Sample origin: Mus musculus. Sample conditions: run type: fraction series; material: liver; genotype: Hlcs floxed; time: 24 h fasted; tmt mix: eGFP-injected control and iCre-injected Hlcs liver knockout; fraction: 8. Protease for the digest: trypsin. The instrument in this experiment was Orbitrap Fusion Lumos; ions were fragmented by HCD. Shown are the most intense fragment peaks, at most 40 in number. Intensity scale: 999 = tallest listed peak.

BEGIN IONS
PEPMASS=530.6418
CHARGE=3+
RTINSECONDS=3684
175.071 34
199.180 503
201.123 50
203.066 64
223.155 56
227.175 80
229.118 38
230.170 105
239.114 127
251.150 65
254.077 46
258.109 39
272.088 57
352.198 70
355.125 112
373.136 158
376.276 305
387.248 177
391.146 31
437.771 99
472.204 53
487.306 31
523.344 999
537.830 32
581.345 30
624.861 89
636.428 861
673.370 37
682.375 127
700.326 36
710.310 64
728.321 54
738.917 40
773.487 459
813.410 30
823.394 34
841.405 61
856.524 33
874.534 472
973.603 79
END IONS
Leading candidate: LLDSSTVTHLFK[+229.1629]
Confidence in the match: very strong
Other contenders: none
Modified residues: a TMT 6/10/11-plex tag on K12; Monoisotopic mass: 1588.9027 Da; Precursor mass error: +0.5 ppm; Bond coverage: 11 of 11; Residues the ladder does not order: none
Ions assigned: int SS at 175.071 | a2 at 199.180 | int TV at 201.123 | int DS at 203.066 | int HL-CO at 223.155 | b2 at 227.175 | int LD at 229.118 | tag ion at 230.170 | int TH at 239.114 | int HL at 251.150 | int THL at 352.198 | y1 at 376.276 | y4^2 at 387.248 | int DSST at 391.146 | y5^2 at 437.771 | y6^2 at 487.306 | y2 at 523.344 | y7^2 at 537.830 | y8^2 at 581.345 | y9^2 at 624.861 | y3 at 636.428 | y10-H2O^2 at 673.370 | y10^2 at 682.375 | y11^2 at 738.917 | y4 at 773.487 | y5-H2O at 856.524 | y5 at 874.534 | y6 at 973.603